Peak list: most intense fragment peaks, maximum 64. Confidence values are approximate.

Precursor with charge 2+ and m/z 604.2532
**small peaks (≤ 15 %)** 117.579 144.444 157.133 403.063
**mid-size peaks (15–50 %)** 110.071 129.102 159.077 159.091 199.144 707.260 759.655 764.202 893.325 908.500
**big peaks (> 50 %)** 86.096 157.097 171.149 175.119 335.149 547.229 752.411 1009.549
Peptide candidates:
  VGASWC[+57.0215]PDC[+57.0215]R [0.99]
Modifications: carbamidomethylation on C6 and carbamidomethylation on C9
Chemical formula: C49H74N16O16S2
Calculated mass: 1206.4910 Da
Precursor error: +0.7 ppm
Bond coverage: 5 of 9
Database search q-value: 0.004
Observed mass: 1206.492 Da
Cleavage: one end was not made by the enzyme
Order not fixed by the main ion series: V1-G2, A3-W5, P7-D8
Fragment ions:
a2 129.102
b2 157.097
internal AS 159.077
imm(W) 159.091
y1 175.119
y2 335.149
y4 547.229
y5 707.260

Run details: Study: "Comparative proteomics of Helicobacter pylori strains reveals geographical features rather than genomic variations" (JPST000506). Sample details: organism: Helicobacter pylori. The proteins were cleaved with trypsin.